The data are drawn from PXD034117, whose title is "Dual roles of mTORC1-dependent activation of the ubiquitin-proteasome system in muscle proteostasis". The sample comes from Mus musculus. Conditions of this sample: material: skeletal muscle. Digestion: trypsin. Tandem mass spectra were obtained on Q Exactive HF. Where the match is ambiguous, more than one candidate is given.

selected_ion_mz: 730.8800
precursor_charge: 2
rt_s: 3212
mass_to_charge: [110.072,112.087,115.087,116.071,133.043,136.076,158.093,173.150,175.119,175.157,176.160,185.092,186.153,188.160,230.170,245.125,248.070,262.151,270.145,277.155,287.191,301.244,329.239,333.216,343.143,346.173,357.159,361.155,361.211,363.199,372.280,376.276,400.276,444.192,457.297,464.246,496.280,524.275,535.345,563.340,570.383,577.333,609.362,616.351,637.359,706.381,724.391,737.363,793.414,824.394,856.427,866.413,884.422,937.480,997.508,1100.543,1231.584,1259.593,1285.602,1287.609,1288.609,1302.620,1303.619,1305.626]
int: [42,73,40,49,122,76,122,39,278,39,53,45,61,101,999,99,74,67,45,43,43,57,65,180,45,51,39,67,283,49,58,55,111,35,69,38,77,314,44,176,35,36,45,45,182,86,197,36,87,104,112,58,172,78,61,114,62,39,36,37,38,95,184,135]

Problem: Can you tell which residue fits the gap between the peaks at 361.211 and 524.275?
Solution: It works out to 163.064, which fits tyrosine (Y) (residue mass 163.063).

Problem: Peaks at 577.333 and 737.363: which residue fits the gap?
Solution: They sit 160.030 apart, and that matches cysteine (C) with carbamidomethylation (residue mass 160.031).

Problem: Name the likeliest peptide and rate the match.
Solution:
  (+229.16)-MYLSC(+57.02)LTTSR (99%)

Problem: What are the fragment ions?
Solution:
112.087,immonium R-NH3
133.043,immonium C(cam)
136.076,immonium Y
158.093,y1-NH3
175.119,y1
230.170,cleaved tag
245.125,y2-NH3
248.070,internal-SC(+57.02)
262.151,y2
277.155,internal-YL
333.216,a1
343.143,internal-LSC(+57.02)-H2O
346.173,y3-NH3
361.155,internal-LSC(+57.02)
361.211,b1
363.199,y3
464.246,y4
496.280,a2
524.275,b2
577.333,y5
609.362,a3
637.359,b3
706.381,b4-H2O
724.391,b4
737.363,y6
824.394,y7
856.427,a5
866.413,b5-H2O
884.422,b5
937.480,y8
997.508,b6
1100.543,y9

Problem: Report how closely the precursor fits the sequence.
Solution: The theoretical m/z is 730.8756, which gives an error of +6.0 ppm.

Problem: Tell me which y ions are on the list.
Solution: y1, y2, y3, y4, y5, y6, y7, y8 and y9.

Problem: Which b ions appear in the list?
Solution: b1, b2, b3, b4, b5 and b6.